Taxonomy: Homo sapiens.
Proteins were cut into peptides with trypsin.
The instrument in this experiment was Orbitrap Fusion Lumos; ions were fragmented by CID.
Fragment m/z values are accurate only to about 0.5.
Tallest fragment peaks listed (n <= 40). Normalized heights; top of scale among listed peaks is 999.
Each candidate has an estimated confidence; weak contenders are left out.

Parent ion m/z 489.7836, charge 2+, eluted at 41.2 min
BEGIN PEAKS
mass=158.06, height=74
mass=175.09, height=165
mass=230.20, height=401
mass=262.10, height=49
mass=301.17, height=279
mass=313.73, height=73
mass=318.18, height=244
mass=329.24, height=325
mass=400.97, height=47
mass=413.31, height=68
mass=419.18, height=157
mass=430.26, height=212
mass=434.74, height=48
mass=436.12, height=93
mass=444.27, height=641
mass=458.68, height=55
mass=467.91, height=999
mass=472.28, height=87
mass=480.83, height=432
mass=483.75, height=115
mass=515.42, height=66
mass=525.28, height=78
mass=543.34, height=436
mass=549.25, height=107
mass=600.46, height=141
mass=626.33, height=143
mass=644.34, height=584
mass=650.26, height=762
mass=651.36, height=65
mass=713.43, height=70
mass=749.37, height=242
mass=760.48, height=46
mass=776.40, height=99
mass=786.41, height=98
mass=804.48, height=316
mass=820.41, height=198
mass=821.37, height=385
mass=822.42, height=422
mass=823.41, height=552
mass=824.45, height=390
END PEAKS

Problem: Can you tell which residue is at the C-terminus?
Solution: Residue: arginine (R).

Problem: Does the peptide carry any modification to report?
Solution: Yes, list a TMT 6/10/11-plex tag on the N-terminus and oxidation on M6.

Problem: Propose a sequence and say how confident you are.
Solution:
* (tmt)-SLLGGM(ox)R (0.98)

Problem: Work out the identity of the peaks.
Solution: y1-NH3 (158.06) | y1 (175.09) | b2-NH3 (413.31) | y4-NH3 (419.18) | b2 (430.26) | y4 (436.12) | parent-H2O++ (480.83) | a3 (515.42) | b3-H2O (525.28) | b3 (543.34) | y5 (549.25) | b4 (600.46) | a6 (776.40) | b6-H2O (786.41) | b6 (804.48)